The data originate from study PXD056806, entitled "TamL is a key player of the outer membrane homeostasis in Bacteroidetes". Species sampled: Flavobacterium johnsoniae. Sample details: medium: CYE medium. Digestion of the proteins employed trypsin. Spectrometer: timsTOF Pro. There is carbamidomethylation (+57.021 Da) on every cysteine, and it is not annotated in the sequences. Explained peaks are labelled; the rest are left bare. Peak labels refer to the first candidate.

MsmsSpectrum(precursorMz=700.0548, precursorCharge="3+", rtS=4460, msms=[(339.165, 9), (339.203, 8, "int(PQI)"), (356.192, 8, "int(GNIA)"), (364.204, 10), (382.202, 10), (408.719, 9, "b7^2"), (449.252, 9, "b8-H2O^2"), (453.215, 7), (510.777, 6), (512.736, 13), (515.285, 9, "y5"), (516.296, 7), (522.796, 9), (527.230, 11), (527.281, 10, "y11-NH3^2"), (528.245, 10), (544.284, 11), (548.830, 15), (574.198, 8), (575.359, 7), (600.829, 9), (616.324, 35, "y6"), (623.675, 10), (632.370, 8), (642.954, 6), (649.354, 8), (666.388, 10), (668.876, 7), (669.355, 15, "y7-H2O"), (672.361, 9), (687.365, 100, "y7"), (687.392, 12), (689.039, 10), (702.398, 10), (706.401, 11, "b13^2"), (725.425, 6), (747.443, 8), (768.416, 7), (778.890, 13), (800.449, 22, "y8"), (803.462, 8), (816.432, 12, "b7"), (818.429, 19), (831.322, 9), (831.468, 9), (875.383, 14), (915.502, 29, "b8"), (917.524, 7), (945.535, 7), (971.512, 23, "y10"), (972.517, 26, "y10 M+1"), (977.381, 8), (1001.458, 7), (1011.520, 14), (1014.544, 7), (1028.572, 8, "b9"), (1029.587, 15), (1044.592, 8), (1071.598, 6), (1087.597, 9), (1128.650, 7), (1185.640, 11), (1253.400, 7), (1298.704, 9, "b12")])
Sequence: SKFPQIDVIVGNIATPEAAK
Chance of being right: 0.90
Not ruled out: n/a
Calculated mass: 2097.1470 Da | Bond coverage: 8 of 19 | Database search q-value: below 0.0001 | Protein's organism: Flavobacterium johnsoniae | Neutral mass: 2097.143 Da | Order not shown by the fragments: S1-D7, G11-N12, P16-K20